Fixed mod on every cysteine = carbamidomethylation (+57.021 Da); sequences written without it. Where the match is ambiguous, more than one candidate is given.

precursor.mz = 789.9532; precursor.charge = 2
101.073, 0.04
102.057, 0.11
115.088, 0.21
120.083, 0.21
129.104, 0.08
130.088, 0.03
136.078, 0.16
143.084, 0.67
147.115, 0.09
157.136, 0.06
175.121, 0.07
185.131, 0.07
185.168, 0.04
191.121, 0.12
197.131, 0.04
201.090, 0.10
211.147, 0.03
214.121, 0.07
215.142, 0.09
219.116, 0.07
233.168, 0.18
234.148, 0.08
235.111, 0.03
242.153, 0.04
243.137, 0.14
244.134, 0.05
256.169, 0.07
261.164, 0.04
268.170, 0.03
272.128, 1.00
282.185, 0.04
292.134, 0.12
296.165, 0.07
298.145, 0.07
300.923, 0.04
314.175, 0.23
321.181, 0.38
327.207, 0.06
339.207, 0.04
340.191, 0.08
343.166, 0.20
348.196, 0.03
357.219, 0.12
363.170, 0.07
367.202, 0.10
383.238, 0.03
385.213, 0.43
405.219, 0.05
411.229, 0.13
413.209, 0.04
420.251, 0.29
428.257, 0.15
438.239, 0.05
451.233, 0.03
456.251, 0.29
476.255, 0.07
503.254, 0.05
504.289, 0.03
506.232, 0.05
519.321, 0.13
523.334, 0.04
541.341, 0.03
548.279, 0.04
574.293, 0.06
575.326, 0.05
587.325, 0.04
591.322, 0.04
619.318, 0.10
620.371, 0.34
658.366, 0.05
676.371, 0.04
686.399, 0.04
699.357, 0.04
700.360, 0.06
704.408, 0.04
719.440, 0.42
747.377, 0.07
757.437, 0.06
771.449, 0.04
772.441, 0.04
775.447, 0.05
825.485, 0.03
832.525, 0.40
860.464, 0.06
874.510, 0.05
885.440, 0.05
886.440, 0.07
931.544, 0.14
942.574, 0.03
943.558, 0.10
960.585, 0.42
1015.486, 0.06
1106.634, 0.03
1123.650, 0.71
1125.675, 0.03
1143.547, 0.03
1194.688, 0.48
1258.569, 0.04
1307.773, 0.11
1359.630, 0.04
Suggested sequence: AAELAYQIVTVVSSK
Confidence in the match: 0.99
Modified residues: none
Molecular formula: C71H119N17O23
Matched intensity: 74%
Cleavages seen: 13 of 14
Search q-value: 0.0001
Precursor neutral mass: 1577.892 Da
Order not shown by the fragments: none
Fragment assignments: y1 147.115; y2 234.148; y3 321.181; y4 420.251; y5 519.321; y6 620.371; y7 719.440; y8 832.525; y9 960.585; y10 1123.650; y11 1194.688; y12 1307.773; b2 143.084; b3 272.128; b4 385.213; b5 456.251; b6 619.318; b7 747.377; b8 860.464; y1-H2O 129.104; y1-NH3 130.088; y9-H2O 942.574; y9-NH3 943.558; y10-NH3 1106.634; b4-H2O 367.202; b5-H2O 438.239; a2 115.088; a3 244.134; a4 357.219; a5 428.257; a6 591.322; int LA-CO 157.136; int LA 185.131; int AE 201.090; int EL-CO 215.142; int AY 235.111; int QI 242.153; int EL 243.137; int YQ 292.134; int AEL-H2O 296.165; int AEL 314.175; int LAY 348.196; int AYQ 363.170; int YQI 405.219; int LAYQ 476.255; int YQIV 504.289; immonium Q 101.073; immonium E 102.057; immonium Y 136.078

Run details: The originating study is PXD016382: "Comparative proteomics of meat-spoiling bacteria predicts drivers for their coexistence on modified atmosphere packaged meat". Sample details: material: bacterial cells; medium: meat simulation medium; time: exponential growth phase. Peptides were produced with trypsin as the protease. How were the spectra acquired? On Q Exactive HF-X, using HCD.